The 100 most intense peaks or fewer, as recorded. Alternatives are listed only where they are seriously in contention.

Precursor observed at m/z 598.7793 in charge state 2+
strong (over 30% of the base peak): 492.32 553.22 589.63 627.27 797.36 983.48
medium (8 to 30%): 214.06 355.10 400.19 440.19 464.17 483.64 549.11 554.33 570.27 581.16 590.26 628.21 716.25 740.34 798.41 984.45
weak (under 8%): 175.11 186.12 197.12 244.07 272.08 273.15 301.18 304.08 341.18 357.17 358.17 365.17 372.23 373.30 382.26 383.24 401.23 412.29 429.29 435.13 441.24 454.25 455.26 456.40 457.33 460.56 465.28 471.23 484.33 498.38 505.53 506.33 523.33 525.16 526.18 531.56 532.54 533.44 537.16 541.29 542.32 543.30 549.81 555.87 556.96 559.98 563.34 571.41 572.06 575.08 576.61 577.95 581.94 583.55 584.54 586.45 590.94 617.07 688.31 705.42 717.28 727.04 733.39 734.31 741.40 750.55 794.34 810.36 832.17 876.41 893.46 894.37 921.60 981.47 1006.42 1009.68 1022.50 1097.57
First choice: VNWGLYC(cam)ER
Estimated confidence: 0.99
Other possibilities: n/a
Modifications: carbamidomethylation on C7
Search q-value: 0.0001
Peak identities: y(7)^2 (492.32) | y(4) (627.27) | y(6) (797.36) | y(7) (983.48) | b(5)-NH3 (553.22) | prec-H2O^2 (589.63) | y(3) (464.17) | b(2) (214.06) | y(6) 13C (798.41) | b(5) (570.27) | b(3) (400.19) | y(4) 13C (628.21) | y(7) 13C (984.45) | y(5) (740.34) | y(8)^2 (549.11) | b(6)-NH3 (716.25) | b(4)-NH3 (440.19) | b(5)-NH3 13C (554.33) | y(2) (304.08) | b(3)-NH3 (383.24) | b(4) (457.33) | b(2)-NH3 (197.12) | a(5) (542.32) | y(5) 13C (741.40) | y(3) 13C (465.28) | b(6) (733.39) | b(3) 13C (401.23) | b(5) 13C (571.41) | b(8) (1022.50) | b(4)-NH3 13C (441.24) | b(6)-NH3 13C (717.28) | y(8) (1097.57) | b(7)-NH3 (876.41) | b(3)-H2O (382.26) | b(7) (893.46) | y(1) (175.11)

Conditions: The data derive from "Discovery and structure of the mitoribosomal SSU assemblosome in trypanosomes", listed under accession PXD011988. Organism(s): Trypanosoma brucei brucei TREU927. Conditions of this sample: strain: TREU927; material: affinity-purified mitoribosomal small subunit assembly intermediate. The proteins were cleaved with trypsin. Spectra were acquired on LTQ Orbitrap Elite. Fragment m/z values are accurate only to about 0.5.